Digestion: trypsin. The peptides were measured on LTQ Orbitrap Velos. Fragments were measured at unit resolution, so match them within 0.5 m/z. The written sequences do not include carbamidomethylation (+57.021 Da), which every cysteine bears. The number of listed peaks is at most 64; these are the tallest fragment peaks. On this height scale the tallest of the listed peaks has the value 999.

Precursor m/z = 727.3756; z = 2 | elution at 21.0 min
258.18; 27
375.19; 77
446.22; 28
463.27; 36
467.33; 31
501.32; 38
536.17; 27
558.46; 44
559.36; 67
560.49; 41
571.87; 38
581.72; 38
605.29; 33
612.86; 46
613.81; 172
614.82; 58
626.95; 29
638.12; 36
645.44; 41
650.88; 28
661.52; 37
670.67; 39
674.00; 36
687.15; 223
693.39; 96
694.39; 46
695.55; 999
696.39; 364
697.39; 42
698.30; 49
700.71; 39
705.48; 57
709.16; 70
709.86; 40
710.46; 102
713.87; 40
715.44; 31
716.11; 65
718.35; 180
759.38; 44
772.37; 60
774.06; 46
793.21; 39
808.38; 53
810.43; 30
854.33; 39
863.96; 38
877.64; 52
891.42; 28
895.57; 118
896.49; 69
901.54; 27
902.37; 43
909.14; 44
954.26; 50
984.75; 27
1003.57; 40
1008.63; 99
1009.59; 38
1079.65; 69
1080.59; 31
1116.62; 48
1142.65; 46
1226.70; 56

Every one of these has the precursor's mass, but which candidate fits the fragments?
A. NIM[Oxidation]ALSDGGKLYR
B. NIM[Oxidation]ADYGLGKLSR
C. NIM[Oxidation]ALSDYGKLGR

It is A, NIM[Oxidation]ALSDGGKLYR.

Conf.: 99%
Ion assignments: 693.39 = y6+ | 895.57 = y8+ | 1008.63 = y9+ | 1079.65 = y10+ | 1226.70 = y11+ | 613.81 = y11++ | 375.19 = b3+ | 446.22 = b4+ | 559.36 = b5+ | 1003.57 = b10+ | 1116.62 = b11+ | 718.35 = precursor-H2O++ | 694.39 = y6+ iso1 | 896.49 = y8+ iso1 | 1009.59 = y9+ iso1 | 1080.59 = y10+ iso1